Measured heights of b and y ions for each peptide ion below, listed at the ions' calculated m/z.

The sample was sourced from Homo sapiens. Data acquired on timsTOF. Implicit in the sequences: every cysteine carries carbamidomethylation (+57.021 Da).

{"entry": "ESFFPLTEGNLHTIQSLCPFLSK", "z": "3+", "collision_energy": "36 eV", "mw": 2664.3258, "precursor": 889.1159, "msms": [[364.150, 100, "b3"], [511.219, 59, "b4"], [822.403, 86, "b7"], [857.925, 47, "b15^2"], [901.441, 37, "b16^2"], [1029.538, 75, "y18^2"], [1078.064, 49, "y19^2"], [1079.555, 31, "y9"], [1122.510, 43, "b10"], [1151.599, 72, "y20^2"]]}

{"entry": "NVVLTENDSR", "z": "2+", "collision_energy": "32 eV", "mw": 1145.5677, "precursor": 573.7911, "msms": [[214.119, 45, "b2"], [262.151, 42, "y2"], [313.187, 61, "b3"], [491.221, 24, "y4"], [527.319, 48, "b5"], [620.263, 31, "y5"], [721.311, 100, "y6"], [834.395, 60, "y7"], [885.431, 28, "b8"], [933.464, 58, "y8"], [972.463, 23, "b9"], [1032.532, 27, "y9"]]}

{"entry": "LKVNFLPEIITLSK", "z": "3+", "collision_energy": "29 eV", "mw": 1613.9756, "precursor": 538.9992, "msms": [[448.277, 66, "y4"], [450.774, 45, "y8^2"], [561.361, 48, "y5"], [602.366, 66, "b5"], [674.445, 47, "y6"], [715.450, 100, "b6"], [803.487, 90, "y7"], [812.503, 63, "b7"], [900.540, 85, "y8"], [1054.630, 82, "b9"]]}